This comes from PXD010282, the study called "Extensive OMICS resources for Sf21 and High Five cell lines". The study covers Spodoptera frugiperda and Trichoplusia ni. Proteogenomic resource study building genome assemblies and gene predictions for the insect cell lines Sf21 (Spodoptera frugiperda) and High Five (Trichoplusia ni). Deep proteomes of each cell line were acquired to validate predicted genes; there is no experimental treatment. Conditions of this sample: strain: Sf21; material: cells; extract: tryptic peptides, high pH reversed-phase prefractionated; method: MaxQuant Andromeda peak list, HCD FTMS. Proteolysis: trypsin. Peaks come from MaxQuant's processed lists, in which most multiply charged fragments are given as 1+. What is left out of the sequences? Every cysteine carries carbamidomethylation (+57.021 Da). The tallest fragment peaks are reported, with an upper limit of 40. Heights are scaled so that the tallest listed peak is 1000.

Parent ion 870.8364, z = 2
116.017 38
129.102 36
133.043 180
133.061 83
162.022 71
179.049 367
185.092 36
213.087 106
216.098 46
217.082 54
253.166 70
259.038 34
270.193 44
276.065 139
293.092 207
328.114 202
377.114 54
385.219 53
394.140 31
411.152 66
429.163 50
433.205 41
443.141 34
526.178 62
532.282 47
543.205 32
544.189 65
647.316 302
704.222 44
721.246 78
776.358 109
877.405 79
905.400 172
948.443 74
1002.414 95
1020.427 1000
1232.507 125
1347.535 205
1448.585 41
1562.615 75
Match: IRDFDEEDPDDTNC
Confidence: 99%
Modified residues: only the fixed ones; Monoisotopic mass: 1739.6581 Da; Precursor error: +0.1 ppm; Bond coverage: 10 of 13; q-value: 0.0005
Interpreted peaks: [(133.04, "C(cam) immonium"), (179.05, "y1"), (185.09, "DP-28 internal"), (213.09, "DP internal"), (216.10, "TN internal"), (217.08, "DT internal"), (253.17, "b2-17"), (270.19, "b2"), (276.07, "y2-17"), (293.09, "y2"), (328.11, "DPD internal"), (377.11, "y3-17"), (385.22, "b3"), (394.14, "y3"), (429.16, "PDDT internal"), (443.14, "DPDD internal"), (543.21, "PDDTN internal"), (647.32, "b5"), (704.22, "y6-17"), (721.25, "y6"), (776.36, "b6"), (877.41, "a7"), (905.40, "b7"), (1002.41, "b8-18"), (1020.43, "b8"), (1232.51, "b10"), (1347.54, "b11"), (1448.59, "b12"), (1562.62, "b13")]